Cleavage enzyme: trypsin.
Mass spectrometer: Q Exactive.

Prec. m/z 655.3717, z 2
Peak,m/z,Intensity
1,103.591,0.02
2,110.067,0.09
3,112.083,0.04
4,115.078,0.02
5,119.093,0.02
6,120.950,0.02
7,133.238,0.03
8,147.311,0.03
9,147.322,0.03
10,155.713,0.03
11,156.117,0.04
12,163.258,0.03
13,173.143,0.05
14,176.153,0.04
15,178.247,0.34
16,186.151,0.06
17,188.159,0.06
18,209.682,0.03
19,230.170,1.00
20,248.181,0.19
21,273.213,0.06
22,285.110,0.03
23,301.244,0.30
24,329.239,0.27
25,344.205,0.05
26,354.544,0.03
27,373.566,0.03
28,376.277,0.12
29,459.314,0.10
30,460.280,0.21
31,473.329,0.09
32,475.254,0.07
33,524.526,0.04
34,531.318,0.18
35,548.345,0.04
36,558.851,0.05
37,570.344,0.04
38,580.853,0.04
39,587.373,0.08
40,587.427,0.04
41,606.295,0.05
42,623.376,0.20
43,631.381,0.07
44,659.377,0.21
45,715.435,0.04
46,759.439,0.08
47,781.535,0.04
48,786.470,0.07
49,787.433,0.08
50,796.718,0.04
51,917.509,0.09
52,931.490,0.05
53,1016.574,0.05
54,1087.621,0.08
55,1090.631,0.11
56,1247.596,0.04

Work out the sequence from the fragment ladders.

The 2+ precursor at m/z 655.3717 corresponds to a neutral mass of 1308.729 Da.

Beginning at a proton (1.007), read the b ions from the N-terminus:
b1 329.239: +328.232 = V with the terminal +229.16
b2 460.280: +131.041 = M
b3 531.318: +71.038 = A
b4 659.377: +128.059 = Q
b5 787.433: +128.056 = Q
Interval from the last b ion to the full peptide (MH+ less H2O): 504.29 = maybe K(+229.16) + M(+15.99); order not shown

Reading, N- to C-terminus: [TMT6plex]-VMAQQ<504.29> (unresolved stretches are given as masses).

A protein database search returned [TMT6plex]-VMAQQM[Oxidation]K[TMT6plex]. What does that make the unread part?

M[Oxidation]K[TMT6plex] weighs 504.293, for the gap of 504.29.
The whole peptide comes to 1308.730 Da, against 1308.729 measured.

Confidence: 99%
Peak annotations: y_1 376.277, b_1 329.239, b_2 460.280, b_3 531.318, b_4 659.377, b_5 787.433, y_2-CH4SO 459.314, y_3-CH4SO 587.373, y_4-CH4SO 715.435, y_5-CH4SO 786.470, y_6-CH4SO 917.509, a_1 301.244, a_4 631.381, a_5 759.439, p-CH4SO++ 623.376, cleaved tag 230.170